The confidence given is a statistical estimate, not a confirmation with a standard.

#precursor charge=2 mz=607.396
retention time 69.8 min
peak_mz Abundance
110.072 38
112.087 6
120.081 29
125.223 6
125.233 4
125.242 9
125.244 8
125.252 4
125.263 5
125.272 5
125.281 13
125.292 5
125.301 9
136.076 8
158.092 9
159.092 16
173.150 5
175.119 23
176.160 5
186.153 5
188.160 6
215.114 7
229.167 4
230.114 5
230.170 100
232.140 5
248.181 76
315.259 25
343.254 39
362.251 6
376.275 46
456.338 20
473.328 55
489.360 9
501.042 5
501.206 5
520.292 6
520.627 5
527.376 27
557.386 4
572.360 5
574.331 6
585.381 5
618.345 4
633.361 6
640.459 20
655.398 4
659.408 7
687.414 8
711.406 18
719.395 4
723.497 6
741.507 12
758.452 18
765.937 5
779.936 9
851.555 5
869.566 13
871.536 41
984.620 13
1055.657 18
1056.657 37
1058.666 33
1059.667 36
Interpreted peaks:
y1: 175.119
y2: 232.140
y5: 574.331
y6: 687.414
y7: 758.452
y8: 871.536
b1: 343.254
b2: 456.338
b3: 527.376
b4: 640.459
b5: 741.507
b6: 869.566
y1-NH3: 158.092
y2-NH3: 215.114
b5-H2O: 723.497
b6-H2O: 851.555
a1: 315.259
Imm-R-NH3: 112.087
whole tag: 230.170
Plausible peptides:
1. (tmt)-ILALTQIGR, 0.99
PTMs: a TMT 6/10/11-plex tag on the N-terminus; Molecular formula: C52[13C]4H101N14[15N]O14; Monoisotopic mass: 1212.7757 Da; Explained intensity: 39%; Cleavages seen: 8 of 8; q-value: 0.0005; Protein match: 26S proteasome non-ATPase regulatory subunit 5 (A0A8C4ZMC8); Protein's organism: Gadus morhua; Observed mass: 1212.777 Da

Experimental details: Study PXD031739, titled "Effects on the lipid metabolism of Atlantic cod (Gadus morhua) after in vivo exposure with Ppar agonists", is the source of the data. Taxonomy: Gadus morhua. The sample: material: liver. The peptides come from proteins digested with trypsin. The mass spectrometer used was Q Exactive, with HCD as the fragmentation method.